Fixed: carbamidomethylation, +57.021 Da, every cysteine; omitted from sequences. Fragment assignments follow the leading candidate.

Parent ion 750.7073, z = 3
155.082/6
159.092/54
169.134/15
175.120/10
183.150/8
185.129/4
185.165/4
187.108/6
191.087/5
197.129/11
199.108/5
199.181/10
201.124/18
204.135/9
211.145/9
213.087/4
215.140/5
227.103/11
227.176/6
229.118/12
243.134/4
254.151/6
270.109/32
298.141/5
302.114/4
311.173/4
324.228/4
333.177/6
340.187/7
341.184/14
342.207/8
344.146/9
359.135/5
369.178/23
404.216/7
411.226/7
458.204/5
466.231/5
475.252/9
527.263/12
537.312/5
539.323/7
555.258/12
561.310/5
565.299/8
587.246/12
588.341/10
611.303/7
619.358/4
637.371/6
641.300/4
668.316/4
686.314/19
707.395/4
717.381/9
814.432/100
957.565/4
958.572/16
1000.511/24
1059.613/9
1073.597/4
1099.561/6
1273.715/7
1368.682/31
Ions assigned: 204.135 (y2 +GK); 333.177 (y3 +E); 404.216 (y4 +A); 475.252 (y5 +A); 588.341 (y6 +L); 717.381 (y7 +E); 814.432 (y8 +P); 1000.511 (y9 +W); 1368.682 (y13); 229.118 (b2 +DL); 344.146 (b3 +D); 587.246 (b5 +WG); 686.314 (b6 +V); 187.108 (y2-NH3); 201.124 (a2); 155.082 (int(PG)); 169.134 (int(VP-CO)); 185.129 (int(LA)); 197.129 (int(VP)); 199.108 (int(PE-CO)); 215.140 (int(EL-CO)); 227.103 (int(PE)); 243.134 (int(EL)); 254.151 (int(GVP)); 270.109 (int(PGD)); 302.114 (int(DW)); 340.187 (int(PEL)); 359.135 (int(DWG)); 369.178 (int(VPGD)); 411.226 (int(PELA)); 458.204 (int(DWGV)); 466.231 (int(PVPGD)); 555.258 (int(PGDVW)); 565.299 (int(PVPGDV)); 611.303 (int(PELAAE)); 159.092 (imm(W))
Plausible peptides:
1. DLDWGVPVPGDVWPELAAEGK (99%)
Chemical formula: C104H152N24O32
Monoisotopic mass: 2249.1004 Da
Share of listed intensity explained: 74%
Bonds covered: 13 of 20
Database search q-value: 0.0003
Species: Streptomyces rimosus
Residues the ladder does not order: D1-L2, W4-G5, P7-V8, P9-V12, G20-K21

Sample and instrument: Sampled organism(s): Streptomyces rimosus subsp. rimosus. Sample conditions: material: cells. Peptides were generated by digestion with trypsin. The measurements were made on Q Exactive HF. Fragments with a clear isotope pattern were recalculated as singly charged ions.